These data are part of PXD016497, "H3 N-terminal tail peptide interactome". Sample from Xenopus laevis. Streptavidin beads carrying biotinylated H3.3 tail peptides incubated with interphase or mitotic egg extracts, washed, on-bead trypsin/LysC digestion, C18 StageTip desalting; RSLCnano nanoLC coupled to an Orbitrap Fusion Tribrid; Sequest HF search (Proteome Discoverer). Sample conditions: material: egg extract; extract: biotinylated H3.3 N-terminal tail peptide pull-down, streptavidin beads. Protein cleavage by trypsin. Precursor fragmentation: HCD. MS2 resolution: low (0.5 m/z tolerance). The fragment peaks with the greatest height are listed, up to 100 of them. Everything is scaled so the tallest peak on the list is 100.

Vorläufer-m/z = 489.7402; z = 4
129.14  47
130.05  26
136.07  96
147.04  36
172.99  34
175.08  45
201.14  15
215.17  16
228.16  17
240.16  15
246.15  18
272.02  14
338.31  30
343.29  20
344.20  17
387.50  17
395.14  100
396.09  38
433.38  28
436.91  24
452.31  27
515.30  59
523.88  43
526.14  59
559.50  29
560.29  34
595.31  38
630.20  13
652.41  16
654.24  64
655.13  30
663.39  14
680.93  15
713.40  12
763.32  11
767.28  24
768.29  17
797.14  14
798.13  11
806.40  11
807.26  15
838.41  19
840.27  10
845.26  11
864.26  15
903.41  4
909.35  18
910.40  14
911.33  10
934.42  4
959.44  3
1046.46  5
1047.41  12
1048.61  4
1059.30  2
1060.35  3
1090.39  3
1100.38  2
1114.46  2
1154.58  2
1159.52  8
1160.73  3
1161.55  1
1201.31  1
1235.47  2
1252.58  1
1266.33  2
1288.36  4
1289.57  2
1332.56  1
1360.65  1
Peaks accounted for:
mz,ion
175.08,y1
338.31,y2
395.14,y3
526.14,y4
654.24,y6
767.28,y7
838.41,y8
909.35,y9
1046.46,y10
523.88,y10(2+)
1159.52,y11
387.50,y11(3+)
1288.36,y12
713.40,y13(2+)
806.40,y15(2+)
246.15,b3
172.99,b4(2+)
797.14,b8
1047.41,b10
595.31,b12(2+)
228.16,b3-18
136.07,imm Y
396.09,y3 iso1
655.13,y6 iso1
1048.61,b10 iso1
Peptide candidates:
1. SGTVEGHELHAALGAMGYR 0.99
PTMs: none
Molecular formula: C83H130N26O27S
Monoisotopic mass: 1954.9319 Da
Mass error: -0.1 ppm
Share of listed intensity explained: 55%
Bonds covered: 14 of 18
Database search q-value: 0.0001
Observed mass: 1954.932 Da